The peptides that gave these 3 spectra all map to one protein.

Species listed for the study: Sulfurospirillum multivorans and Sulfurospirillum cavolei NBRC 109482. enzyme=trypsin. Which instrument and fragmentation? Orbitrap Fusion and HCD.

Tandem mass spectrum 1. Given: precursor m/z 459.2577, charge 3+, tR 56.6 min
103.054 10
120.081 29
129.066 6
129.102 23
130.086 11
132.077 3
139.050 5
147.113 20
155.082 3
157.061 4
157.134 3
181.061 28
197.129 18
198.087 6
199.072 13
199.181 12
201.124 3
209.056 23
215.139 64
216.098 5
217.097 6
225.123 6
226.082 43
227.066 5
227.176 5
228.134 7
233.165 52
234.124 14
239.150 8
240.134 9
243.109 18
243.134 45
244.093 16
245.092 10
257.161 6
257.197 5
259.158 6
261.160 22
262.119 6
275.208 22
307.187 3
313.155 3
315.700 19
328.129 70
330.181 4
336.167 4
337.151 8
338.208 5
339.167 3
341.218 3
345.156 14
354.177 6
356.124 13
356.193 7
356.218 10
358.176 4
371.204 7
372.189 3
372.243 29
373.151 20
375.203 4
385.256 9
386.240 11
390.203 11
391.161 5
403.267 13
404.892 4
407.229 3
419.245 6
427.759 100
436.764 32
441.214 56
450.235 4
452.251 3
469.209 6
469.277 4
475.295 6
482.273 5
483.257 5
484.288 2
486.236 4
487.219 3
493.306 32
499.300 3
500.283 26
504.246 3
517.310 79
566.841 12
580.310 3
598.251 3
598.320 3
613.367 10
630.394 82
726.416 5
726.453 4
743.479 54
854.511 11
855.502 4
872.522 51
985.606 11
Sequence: ENFLELLNQKK [0.99]
Annotated peaks: {"y7-H2O++": 427.759, "y5+": 630.394, "y4+": 517.310, "internal LE-CO": 215.139, "y6+": 743.479, "internal FL-CO": 233.165, "y7+": 872.522, "internal LE": 243.134, "b2-H2O+": 226.082, "y7++": 436.764, "y8++": 493.306, "F immonium": 120.081, "y6++": 372.243, "y4-NH3+": 500.283, "y1-H2O+": 129.102, "internal FL": 261.160, "y2+": 275.208, "y1+": 147.113, "b3-H2O+": 373.151, "y5++": 315.700, "internal NQ": 243.109, "b2+": 244.093, "internal NF-CO": 234.124, "y3+": 403.267, "y9++": 566.841, "internal LL-CO": 199.181, "y7-H2O+": 854.511, "internal FLE": 390.203, "y1-NH3+": 130.086, "y3-NH3+": 386.240, "y8+": 985.606, "y5-NH3+": 613.367, "internal LEL": 356.218, "y3-H2O+": 385.256, "internal LNQ": 356.193, "internal LN": 228.134, "internal NQK": 371.204, "y4++": 259.158, "internal LE-H2O": 225.123, "internal QK": 257.161, "internal NF": 262.119, "b3+": 391.161, "internal LL": 227.176, "y2-H2O+": 257.197, "internal LEL-H2O": 338.208, "b2-NH3+": 227.066, "a2+": 216.098, "y7-NH3+": 855.502, "y6-NH3+": 726.453, "internal NFL": 375.203, "internal LLNQ": 469.277, "b4-H2O+": 486.236, "y5-NH3++": 307.187, "b4+": 504.246, "b4-NH3+": 487.219, "internal LLN": 341.218, "y4-H2O+": 499.300, "internal LNQK": 484.288}

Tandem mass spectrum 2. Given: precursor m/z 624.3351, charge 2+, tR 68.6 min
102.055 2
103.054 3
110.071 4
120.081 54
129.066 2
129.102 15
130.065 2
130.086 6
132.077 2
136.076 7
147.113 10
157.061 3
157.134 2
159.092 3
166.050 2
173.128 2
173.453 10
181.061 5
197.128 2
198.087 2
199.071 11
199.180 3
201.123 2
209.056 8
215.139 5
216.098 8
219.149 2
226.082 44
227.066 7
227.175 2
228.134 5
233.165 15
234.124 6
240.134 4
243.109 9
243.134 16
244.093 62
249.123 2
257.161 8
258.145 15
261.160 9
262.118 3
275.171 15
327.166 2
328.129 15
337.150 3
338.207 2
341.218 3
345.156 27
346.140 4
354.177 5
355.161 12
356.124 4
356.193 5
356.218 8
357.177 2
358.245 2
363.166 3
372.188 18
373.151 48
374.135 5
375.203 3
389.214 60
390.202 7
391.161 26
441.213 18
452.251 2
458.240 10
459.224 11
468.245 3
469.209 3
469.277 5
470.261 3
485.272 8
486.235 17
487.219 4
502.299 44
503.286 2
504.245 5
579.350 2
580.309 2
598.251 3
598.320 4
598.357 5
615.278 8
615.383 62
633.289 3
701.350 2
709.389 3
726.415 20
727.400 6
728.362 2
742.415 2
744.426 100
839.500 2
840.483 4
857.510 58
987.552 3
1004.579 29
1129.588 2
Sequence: ENFLELLNQK [0.99]
Annotated peaks: {"y6+": 744.426, "y5+": 615.383, "b2+": 244.093, "y3+": 389.214, "y7+": 857.510, "F immonium": 120.081, "b3-H2O+": 373.151, "y4+": 502.299, "b2-H2O+": 226.082, "y8+": 1004.579, "b3+": 391.161, "y6-H2O+": 726.415, "y3-NH3+": 372.188, "b4-H2O+": 486.235, "internal LE": 243.134, "y2-NH3+": 258.145, "y1-H2O+": 129.102, "internal FL-CO": 233.165, "y2+": 275.171, "y1+": 147.113, "internal NQ": 243.109, "internal FL": 261.160, "b5-H2O+": 615.278, "internal LEL": 356.218, "y2-H2O+": 257.161, "y4-NH3+": 485.272, "a2+": 216.098, "b2-NH3+": 227.066, "internal FLE": 390.202, "y6-NH3+": 727.400, "y1-NH3+": 130.086, "internal NF-CO": 234.124, "y5-NH3+": 598.357, "internal LN": 228.134, "internal LE-CO": 215.139, "b3-NH3+": 374.135, "internal LNQ": 356.193, "b4+": 504.245, "internal LLNQ": 469.277, "b4-NH3+": 487.219, "y7-NH3+": 840.483, "internal ELLN": 470.261, "b5+": 633.289, "a3+": 363.166, "internal NFL": 375.203, "internal NF": 262.118, "internal LL-CO": 199.180, "y8-NH3+": 987.552, "internal LLN": 341.218, "internal LEL-H2O": 338.207, "internal LL": 227.175, "internal FLEL": 503.286, "b6-H2O+": 728.362, "a1+": 102.055, "y7-H2O+": 839.500}

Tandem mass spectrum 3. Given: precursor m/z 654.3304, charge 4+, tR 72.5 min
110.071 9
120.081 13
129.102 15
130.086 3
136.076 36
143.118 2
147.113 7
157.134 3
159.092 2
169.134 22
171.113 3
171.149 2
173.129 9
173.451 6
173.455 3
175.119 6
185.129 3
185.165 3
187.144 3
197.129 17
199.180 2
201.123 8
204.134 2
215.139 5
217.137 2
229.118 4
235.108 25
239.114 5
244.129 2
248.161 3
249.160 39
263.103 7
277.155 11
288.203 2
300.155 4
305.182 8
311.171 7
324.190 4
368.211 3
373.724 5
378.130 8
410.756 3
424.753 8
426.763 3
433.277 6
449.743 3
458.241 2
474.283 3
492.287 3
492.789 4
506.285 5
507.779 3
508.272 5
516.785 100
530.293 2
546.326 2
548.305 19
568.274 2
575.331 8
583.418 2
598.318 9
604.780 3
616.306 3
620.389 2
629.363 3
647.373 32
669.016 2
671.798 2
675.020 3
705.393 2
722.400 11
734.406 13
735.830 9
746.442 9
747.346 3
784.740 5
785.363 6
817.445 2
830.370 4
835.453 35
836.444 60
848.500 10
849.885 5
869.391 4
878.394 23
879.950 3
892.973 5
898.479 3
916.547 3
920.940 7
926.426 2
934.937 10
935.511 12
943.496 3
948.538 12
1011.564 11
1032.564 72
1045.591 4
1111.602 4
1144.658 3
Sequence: DFDITHTPMFHQVEGLVVDKTGK [0.99]
Annotated peaks: {"y6+": 647.373, "a2+": 235.108, "b15++": 878.394, "y5+": 548.305, "y1-H2O+": 129.102, "F immonium": 120.081, "b16++": 934.937, "H immonium": 110.071, "y7+": 746.442, "b12++": 735.830, "b3+": 378.130, "y3+": 305.182, "b2+": 263.103, "y1+": 147.113, "y4+": 433.277, "b13++": 785.363, "b14++": 849.885, "y16++": 892.973, "y7++": 373.724, "y21+++": 784.740, "b7+": 830.370, "y10+": 1045.591, "b15-H2O++": 869.391, "internal EGL": 300.155, "y6++": 324.190, "y9+": 916.547, "y1-NH3+": 130.086, "y17++": 943.496, "y6-H2O+": 629.363, "y11+": 1144.658, "y18+++": 675.020, "y2+": 204.134, "b16-NH3++": 926.426, "b11++": 671.798, "y5-H2O+": 530.293, "y13++": 705.393}
Likely interfering peptide: HKGILADLYITSTNALTK, 3+, precursor 653.70. Ions: y2+ 248.161, y5+ 546.326, b6+ 620.389, y7+ 734.406, y8+ 835.453, b8+ 848.500, y9+ 948.538, b9+ 1011.564, y10+ 1111.602

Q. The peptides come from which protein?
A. Phenylalanine--tRNA ligase alpha subunit (pheS, A0AA86ALN1, Sulfurospirillum multivorans).

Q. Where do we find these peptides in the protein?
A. ENFLELLNQK (58-67), ENFLELLNQKK (58-68), DFDITHTPMFHQVEGLVVDKTGK (190-212).

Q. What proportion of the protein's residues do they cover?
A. The coverage comes to 34 of 330 residues, or 10%.